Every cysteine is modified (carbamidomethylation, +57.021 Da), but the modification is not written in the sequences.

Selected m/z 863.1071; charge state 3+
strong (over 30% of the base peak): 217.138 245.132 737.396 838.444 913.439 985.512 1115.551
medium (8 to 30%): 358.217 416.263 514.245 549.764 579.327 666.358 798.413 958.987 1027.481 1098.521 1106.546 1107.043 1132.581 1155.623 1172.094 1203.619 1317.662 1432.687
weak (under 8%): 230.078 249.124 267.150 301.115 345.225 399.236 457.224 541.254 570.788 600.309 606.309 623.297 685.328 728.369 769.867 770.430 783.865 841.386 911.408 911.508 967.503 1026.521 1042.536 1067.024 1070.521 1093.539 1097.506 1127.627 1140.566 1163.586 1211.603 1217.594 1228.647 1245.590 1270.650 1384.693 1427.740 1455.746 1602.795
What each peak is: 345.225 y3 +GLR | 416.263 y4 +A | 579.327 y5 +Y | 666.358 y6 +S | 737.396 y7 +A | 838.444 y8 +T | 985.512 y9 +F | 1132.581 y10 +F | 1203.619 y11 +A | 1317.662 y12 +N | 1432.687 y13 +N[+0.9840] | 958.987 y17(2+) | 1067.024 y19(2+) +TD | 1115.551 y20(2+) +P | 1172.094 y21(2+) +L | 245.132 b2 +ML | 358.217 b3 +L | 1042.536 b9 | 1155.623 b10 +L | 1270.650 b11 +N[+0.9840] | 1384.693 b12 +N | 728.369 b13(2+) +A | 1602.795 b14 +F | 399.236 y4-NH3 | 967.503 y9-H2O | 1106.546 y20-H2O(2+) | 1107.043 y20-NH3(2+) | 1163.586 y21-NH3(2+) | 217.138 a2 | 1127.627 a10 | 230.078 internal N[+0.9840]N | 249.124 internal FT | 301.115 internal N[+0.9840]NA | 685.328 internal PTDRNT
Candidate sequences: {"MLLPTDRNTLN[+0.9840]NAFFTASYAGLR": "99%"}
Elemental formula: C115H179N31O35S | Calculated mass: 2586.2901 Da | Precursor error: +3.6 ppm | Explained intensity: 80% | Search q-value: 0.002 | Source protein: Short chain amide porin (NITINOP_2921, A0A0S4KUZ2) | Species: Candidatus Nitrospira | Neutral mass: 2586.299 Da

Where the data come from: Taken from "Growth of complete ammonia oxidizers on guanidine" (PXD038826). Source species: Candidatus Nitrospira inopinata. Proteins were digested with trypsin. Instrument: Q Exactive HF; fragmentation: HCD.